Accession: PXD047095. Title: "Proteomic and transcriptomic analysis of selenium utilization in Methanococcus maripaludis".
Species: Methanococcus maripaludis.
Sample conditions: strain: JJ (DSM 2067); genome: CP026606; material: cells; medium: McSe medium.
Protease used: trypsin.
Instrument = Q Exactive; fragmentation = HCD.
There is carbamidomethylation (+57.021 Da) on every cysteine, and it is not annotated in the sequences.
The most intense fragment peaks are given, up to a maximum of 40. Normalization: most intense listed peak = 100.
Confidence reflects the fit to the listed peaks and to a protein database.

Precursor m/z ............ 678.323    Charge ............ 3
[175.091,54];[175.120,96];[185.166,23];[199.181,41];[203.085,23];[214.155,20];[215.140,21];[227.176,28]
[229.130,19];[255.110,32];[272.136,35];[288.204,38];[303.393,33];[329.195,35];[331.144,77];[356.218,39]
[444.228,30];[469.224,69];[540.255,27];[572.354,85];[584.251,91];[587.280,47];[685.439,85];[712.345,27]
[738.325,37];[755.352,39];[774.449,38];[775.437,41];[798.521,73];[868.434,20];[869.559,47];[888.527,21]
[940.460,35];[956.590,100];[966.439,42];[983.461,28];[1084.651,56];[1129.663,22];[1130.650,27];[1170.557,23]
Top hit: AMQIVYNTEDLK[+43.0058]DYMR
Estimated probability: 0.90
Lower-ranked matches: n/a
PTMs: carbamylation on K12
Explained intensity: 35%
Bonds covered: 9 of 15
Protein: Carbamoyl phosphate synthase large chain (carB, A0A2L1CCX7)
Residues: 732-747
Organism: Methanococcus maripaludis
Precursor neutral mass: 2031.947 Da
Order not shown by the fragments: A1-M2, V5-E9, Y14-M15
Marked peaks:
[175.091,54] [a2];[175.120,96] [y1];[185.166,23] [unknown];[199.181,41] [unknown];[203.085,23] [b2];[214.155,20] [unknown];[215.140,21] [unknown];[227.176,28] [unknown]
[229.130,19] [unknown];[255.110,32] [unknown];[272.136,35] [unknown];[288.204,38] [unknown];[303.393,33] [unknown];[329.195,35] [unknown];[331.144,77] [b3];[356.218,39] [unknown]
[444.228,30] [b4];[469.224,69] [y3];[540.255,27] [unknown];[572.354,85] [unknown];[584.251,91] [y4];[587.280,47] [unknown];[685.439,85] [unknown];[712.345,27] [unknown]
[738.325,37] [y5-NH3];[755.352,39] [y5];[774.449,38] [unknown];[775.437,41] [unknown];[798.521,73] [unknown];[868.434,20] [y6];[869.559,47] [unknown];[888.527,21] [unknown]
[940.460,35] [unknown];[956.590,100] [unknown];[966.439,42] [y7-NH3];[983.461,28] [y7];[1084.651,56] [unknown];[1129.663,22] [unknown];[1130.650,27] [unknown];[1170.557,23] [unknown]